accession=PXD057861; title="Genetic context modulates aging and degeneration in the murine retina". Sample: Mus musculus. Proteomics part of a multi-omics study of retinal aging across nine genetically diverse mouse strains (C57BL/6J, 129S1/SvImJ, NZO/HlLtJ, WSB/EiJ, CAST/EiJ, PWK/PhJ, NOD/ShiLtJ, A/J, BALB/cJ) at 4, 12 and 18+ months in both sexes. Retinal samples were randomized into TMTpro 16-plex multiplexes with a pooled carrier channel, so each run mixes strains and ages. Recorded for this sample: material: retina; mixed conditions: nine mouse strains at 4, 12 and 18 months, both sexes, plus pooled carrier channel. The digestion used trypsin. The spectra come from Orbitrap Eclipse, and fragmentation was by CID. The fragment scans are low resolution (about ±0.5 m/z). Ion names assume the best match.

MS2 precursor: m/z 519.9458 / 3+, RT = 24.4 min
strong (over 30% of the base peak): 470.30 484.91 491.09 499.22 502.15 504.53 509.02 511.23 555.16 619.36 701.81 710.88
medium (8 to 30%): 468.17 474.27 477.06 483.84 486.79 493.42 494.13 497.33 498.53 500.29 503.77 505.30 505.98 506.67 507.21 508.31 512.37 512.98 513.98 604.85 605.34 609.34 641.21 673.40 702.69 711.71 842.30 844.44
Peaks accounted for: 842.30 y8, 470.30 y9^2+, 619.36 b4, 844.44 b7, 491.09 b8^2+, 555.16 b9^2+, 604.85 b10^2+, 673.40 b11^2+, 701.81 b12^2+
Plausible peptides:
* (tmtpro)-GGSLPAGHQVHGH [near certain]
Explained intensity: 29%
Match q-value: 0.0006
Source protein: Basement membrane-specific heparan sulfate proteoglycan core protein (Hspg2, Q05793)
Position in protein: 2186-2198
Taxon: Mus musculus
Neutral mass: 1556.816 Da
Specificity: one end was not made by the enzyme